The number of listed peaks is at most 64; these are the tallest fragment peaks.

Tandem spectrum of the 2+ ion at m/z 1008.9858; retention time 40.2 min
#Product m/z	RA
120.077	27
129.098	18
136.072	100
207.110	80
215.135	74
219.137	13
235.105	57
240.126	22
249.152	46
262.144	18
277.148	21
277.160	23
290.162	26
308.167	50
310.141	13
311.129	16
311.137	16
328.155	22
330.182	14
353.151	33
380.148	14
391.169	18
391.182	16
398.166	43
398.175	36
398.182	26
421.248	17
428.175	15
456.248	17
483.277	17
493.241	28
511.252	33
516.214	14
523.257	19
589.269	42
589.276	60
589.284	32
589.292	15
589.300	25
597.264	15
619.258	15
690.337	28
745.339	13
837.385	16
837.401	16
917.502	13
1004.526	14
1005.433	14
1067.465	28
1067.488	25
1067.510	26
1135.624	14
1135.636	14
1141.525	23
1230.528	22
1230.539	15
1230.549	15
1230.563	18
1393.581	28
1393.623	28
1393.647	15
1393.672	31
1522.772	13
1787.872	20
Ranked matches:
#1 SFYLLYYTEFTPTEKD (very high)
Modified residues: none | Monoisotopic mass: 2015.9404 Da | Explained intensity: 29% | Bonds covered: 11 of 15 | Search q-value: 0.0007 | Protein: Beta-2-microglobulin (B2M, P61769) | Position in protein: 81-96 | Species: Homo sapiens | Measured neutral mass: 2015.957 Da | Order not fixed by the main ion series: S1-F2, T8-E9, P12-T13, K15-D16
Ion assignments: y_2 = 262.144; y_3 = 391.182; y_5 = 589.284; y_6 = 690.337; y_7 = 837.401; y_9 = 1067.488; y_10 = 1230.549; y_11 = 1393.623; b_2 = 235.105; b_3 = 398.175; b_4 = 511.252; y_12-NH3²⁺ = 745.339; b_4-H2O = 493.241; a_2 = 207.110; internal PTE-H2O = 310.141; internal PTE = 328.155; internal PTEK = 456.248

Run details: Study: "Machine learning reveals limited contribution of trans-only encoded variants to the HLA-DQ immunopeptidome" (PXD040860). The sample comes from Homo sapiens. Recorded for this sample: run type: fraction series; strain: IHW09013; material: HLA-homozygous B lymphoblastoid cells; medium: RPMI with 15% fetal bovine serum and sodium pyruvate; extract: HLA-DQ-bound peptides (SPVL3 antibody affinity eluate); fraction: RP-HPLC fraction 26. Take into account that no protease digestion was applied to these peptides. MS used: TripleTOF 5600.